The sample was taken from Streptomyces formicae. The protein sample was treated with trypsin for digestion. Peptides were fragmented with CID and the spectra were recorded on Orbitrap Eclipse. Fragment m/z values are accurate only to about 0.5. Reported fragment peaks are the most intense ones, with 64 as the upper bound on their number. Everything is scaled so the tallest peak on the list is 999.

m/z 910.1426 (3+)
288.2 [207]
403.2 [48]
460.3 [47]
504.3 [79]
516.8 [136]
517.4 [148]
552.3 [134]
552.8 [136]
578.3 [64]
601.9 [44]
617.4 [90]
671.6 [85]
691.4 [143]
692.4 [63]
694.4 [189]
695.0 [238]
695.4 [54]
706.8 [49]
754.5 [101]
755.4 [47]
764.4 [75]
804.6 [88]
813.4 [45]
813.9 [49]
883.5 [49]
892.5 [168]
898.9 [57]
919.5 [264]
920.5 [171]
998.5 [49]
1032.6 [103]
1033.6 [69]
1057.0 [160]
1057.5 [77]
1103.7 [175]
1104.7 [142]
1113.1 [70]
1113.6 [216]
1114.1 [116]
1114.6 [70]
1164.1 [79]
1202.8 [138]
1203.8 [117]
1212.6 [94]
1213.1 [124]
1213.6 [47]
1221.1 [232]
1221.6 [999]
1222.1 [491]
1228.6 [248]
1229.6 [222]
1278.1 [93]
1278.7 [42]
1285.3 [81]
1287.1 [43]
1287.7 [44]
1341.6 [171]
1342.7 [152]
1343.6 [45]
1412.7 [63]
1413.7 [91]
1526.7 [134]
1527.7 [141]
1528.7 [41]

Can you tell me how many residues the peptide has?
The peptide is 21 residues long.

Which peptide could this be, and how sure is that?
[TMTpro]-SWLLDLAVNALDDDEHLTDLR (prob. 99%)

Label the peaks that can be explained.
y2 288.2 | y3 403.2 | b5++ 460.3 | y4 504.3 | b6++ 516.8 | b7++ 552.3 | b2 578.3 | b8++ 601.9 | y5 617.4 | y11++ 671.6 | b3 691.4 | b3 13C 692.4 | b10++ 694.4 | y12++ 706.8 | y6 754.5 | y6 13C 755.4 | b4 or y14-H2O++ 804.6 | y14++ 813.4 | y7 883.5 | b5 919.5 | b5 13C 920.5 | y8 998.5 | b6 1032.6 | b6 13C 1033.6 | b16++ 1057.0 | b7 1103.7 | b7 13C 1104.7 | b17++ 1113.1 | y9 1113.6 | b8 1202.8 | b8 13C 1203.8 | b19-NH3++ or b19-H2O++ 1212.6 | b19++ 1221.6 | y10 1228.6 | y10 13C 1229.6 | b20++ 1278.1 | y11 1341.6 | y11 13C 1342.7 | y12 1412.7 | y13 1526.7 | y13 13C 1527.7

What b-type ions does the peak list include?
b2, b3, b5, b6, b7, b8, b10, b16, b17, b19 and b20.

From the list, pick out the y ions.
y2, y3, y4, y5, y6, y7, y8, y9, y10, y11, y12, y13 and y14.